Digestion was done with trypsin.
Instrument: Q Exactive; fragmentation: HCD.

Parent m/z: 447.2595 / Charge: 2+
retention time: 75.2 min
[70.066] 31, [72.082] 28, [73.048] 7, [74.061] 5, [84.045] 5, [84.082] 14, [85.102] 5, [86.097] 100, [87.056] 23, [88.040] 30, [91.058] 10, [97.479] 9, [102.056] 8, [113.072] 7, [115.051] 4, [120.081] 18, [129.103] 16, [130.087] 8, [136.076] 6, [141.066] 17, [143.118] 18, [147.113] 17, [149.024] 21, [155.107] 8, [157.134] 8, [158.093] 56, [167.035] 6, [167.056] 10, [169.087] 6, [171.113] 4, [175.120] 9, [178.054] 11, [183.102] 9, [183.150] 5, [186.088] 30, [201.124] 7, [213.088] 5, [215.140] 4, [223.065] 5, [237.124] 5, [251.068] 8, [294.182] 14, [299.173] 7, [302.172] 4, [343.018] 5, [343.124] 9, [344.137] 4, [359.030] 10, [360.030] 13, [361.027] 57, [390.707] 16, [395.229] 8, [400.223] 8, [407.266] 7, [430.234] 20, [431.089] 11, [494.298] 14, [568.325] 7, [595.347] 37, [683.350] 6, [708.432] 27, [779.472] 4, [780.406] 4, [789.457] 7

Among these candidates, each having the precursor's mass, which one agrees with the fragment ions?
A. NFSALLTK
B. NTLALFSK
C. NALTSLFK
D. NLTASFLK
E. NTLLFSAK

C; NALTSLFK.

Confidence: 0.99
Annotated peaks:
y1	147.113
y2	294.182
y3	407.266
y4	494.298
y5	595.347
y6	708.432
y7	779.472
b2	186.088
b3	299.173
b4	400.223
y1-H2O	129.103
y1-NH3	130.087
a1	87.056
a2	158.093
int(SL)	201.124
int(LT)	215.140
int(LTS)	302.172
Imm-T	74.061
Imm-K-NH3	84.082
Imm-L/I	86.097
Imm-F	120.081